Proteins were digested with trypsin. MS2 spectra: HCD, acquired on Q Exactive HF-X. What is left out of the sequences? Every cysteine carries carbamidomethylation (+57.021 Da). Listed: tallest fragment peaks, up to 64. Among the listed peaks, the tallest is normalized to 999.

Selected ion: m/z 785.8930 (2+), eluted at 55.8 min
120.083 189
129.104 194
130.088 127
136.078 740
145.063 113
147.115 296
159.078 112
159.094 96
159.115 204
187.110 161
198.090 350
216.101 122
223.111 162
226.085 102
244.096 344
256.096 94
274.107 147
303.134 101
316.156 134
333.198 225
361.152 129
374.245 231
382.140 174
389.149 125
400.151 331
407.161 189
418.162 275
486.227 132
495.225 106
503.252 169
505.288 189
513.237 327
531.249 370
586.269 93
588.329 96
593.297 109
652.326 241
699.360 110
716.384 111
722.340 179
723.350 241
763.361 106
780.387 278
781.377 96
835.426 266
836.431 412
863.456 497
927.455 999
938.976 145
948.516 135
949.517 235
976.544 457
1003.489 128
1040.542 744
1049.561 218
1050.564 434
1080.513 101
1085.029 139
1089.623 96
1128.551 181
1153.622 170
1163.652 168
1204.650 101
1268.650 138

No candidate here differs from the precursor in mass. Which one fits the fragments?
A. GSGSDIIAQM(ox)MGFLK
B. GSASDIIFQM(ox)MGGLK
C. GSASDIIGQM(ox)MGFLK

B, peptide GSASDIIFQM(ox)MGGLK. Matching b and y ions: 2 for A, 14 for B and 10 for C.

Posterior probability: 0.95
Peak labels:
120.083	immonium F
129.104	y1-H2O
130.088	y1-NH3
145.063	b2
147.115	y1
159.078	internal SA
198.090	b3-H2O
216.101	b3
256.096	internal ASD-H2O
274.107	internal ASD
303.134	b4
316.156	internal SDI
374.245	y4
400.151	b5-H2O
418.162	b5
503.252	a6
505.288	y5
513.237	b6-H2O
531.249	b6
588.329	y6-CH4SO
652.326	y6
716.384	y7-CH4SO
763.361	y7-NH3
780.387	y7
863.456	y8-CH4SO
927.455	y8
976.544	y9-CH4SO
1040.542	y9
1089.623	y10-CH4SO
1153.622	y10
1204.650	y11-CH4SO
1268.650	y11